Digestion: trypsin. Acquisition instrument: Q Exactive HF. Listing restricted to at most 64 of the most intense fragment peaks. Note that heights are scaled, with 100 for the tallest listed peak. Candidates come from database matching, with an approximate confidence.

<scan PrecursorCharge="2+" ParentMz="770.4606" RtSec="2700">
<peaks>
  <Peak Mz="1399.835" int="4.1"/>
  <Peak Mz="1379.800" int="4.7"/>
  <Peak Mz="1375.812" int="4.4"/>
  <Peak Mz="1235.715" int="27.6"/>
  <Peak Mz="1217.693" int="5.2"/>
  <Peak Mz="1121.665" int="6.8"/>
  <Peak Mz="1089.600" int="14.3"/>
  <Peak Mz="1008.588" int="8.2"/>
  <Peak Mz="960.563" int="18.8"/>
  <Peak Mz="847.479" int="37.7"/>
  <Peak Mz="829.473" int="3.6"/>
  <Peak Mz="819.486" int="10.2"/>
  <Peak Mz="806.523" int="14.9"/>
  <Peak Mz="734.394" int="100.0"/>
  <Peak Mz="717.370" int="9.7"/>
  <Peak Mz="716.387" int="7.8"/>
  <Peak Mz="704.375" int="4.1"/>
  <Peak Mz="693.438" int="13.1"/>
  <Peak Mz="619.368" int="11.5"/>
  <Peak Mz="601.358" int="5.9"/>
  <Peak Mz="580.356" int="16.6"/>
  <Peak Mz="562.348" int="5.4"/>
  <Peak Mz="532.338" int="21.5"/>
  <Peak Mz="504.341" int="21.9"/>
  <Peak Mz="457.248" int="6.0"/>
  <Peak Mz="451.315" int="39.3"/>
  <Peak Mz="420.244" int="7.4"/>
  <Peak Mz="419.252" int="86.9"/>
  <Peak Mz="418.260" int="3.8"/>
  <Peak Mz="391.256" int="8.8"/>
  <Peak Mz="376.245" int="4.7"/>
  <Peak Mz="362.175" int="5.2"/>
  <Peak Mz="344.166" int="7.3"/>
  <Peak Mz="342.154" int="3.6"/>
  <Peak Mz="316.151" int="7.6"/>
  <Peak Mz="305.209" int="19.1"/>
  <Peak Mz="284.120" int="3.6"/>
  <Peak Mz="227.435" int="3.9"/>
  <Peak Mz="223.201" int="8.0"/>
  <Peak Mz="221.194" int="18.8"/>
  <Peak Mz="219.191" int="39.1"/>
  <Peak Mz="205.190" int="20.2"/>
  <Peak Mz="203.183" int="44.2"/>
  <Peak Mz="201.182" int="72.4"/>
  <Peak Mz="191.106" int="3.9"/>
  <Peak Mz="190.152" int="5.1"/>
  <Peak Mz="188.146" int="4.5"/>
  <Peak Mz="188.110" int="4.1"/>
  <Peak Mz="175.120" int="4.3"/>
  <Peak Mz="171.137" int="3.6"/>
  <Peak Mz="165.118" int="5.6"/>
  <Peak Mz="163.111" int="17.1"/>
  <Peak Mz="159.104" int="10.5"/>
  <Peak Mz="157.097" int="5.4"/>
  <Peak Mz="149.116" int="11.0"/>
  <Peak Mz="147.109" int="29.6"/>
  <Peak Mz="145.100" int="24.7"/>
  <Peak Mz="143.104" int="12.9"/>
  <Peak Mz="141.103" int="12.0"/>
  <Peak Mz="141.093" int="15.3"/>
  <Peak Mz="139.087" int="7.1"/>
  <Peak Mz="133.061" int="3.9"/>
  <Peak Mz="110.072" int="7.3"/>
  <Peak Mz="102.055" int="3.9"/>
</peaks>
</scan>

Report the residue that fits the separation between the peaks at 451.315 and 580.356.
Here the gap is 129.041, a match for glutamate (E) with its residue mass of 129.043.

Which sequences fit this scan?
[iTRAQ8plex]-NLSDLLEK[iTRAQ8plex]
Probability: 99%

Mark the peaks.
* 734.394 = b4
* 419.252 = b1
* 451.315 = y1
* 847.479 = b5
* 504.341 = a2
* 532.338 = b2
* 305.209 = intact tag
* 960.563 = b6
* 580.356 = y2
* 806.523 = y4
* 1089.600 = b7
* 693.438 = y3
* 619.368 = b3
* 819.486 = a5
* 717.370 = b4-NH3
* 391.256 = a1
* 1008.588 = y6
* 716.387 = b4-H2O
* 316.151 = int(LSD)
* 1121.665 = y7
* 601.358 = b3-H2O
* 562.348 = y2-H2O
* 102.055 = imm. E
* 829.473 = b5-H2O

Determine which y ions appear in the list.
y1, y2, y3, y4, y6 and y7.

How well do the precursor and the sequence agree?
With a calculated m/z of 770.4637, the error comes to -4.1 ppm.

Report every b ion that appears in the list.
b1, b2, b3, b4, b5, b6 and b7.